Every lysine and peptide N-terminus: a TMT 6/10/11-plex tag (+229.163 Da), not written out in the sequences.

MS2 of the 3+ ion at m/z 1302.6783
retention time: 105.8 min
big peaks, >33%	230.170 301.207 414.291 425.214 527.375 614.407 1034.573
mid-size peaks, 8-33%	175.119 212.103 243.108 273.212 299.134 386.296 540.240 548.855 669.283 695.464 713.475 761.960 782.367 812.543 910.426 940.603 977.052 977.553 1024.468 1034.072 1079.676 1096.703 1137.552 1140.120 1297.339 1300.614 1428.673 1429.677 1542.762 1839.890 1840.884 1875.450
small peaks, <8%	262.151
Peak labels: 175.119 -> y1 +R | 262.151 -> y2 +S | 425.214 -> y3 +Y | 540.240 -> y4 +D | 669.283 -> y5 +E | 782.367 -> y6 +L | 910.426 -> y7 +Q | 1024.468 -> y8 +N | 1137.552 -> y9 +I | 1300.614 -> y10 +Y | 1428.673 -> y11 +Q | 1839.890 -> y15 | 301.207 -> b1 +A | 414.291 -> b2 +I | 527.375 -> b3 +L | 614.407 -> b4 +S | 713.475 -> b5 +V | 812.543 -> b6 +V | 940.603 -> b7 +Q | 1096.703 -> b8 +R | 548.855 -> b8++ | 761.960 -> b12++ | 977.052 -> b16++ | 1034.072 -> b17++ +N | 695.464 -> b5-H2O | 1079.676 -> b8-NH3 | 273.212 -> a1 | 386.296 -> a2 | 212.103 -> internal-NP | 243.108 -> internal-QN | 299.134 -> internal-PNS | 230.170 -> tag ion | 977.553 -> b16++ isotope | 1034.573 -> b17++ isotope | 1429.677 -> y11 isotope | 1840.884 -> y15 isotope
Matches:
1) AILSVVQRPSIEQSSQNPNSLQYINQLEDYSR	secure, 99%
PTMs: only the fixed ones | Bond coverage: 22 of 31 | Precursor neutral mass: 3905.013 Da

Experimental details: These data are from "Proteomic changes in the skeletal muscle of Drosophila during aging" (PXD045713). Sample organism: Drosophila melanogaster. Conditions of this sample: run type: fraction series; strain: w1118; material: thorax (skeletal muscle), male; mixed conditions: age 1 week and 8 weeks; fraction: 6. Proteolysis was carried out with trypsin. Peptides were fragmented with HCD and the spectra were recorded on Orbitrap Fusion.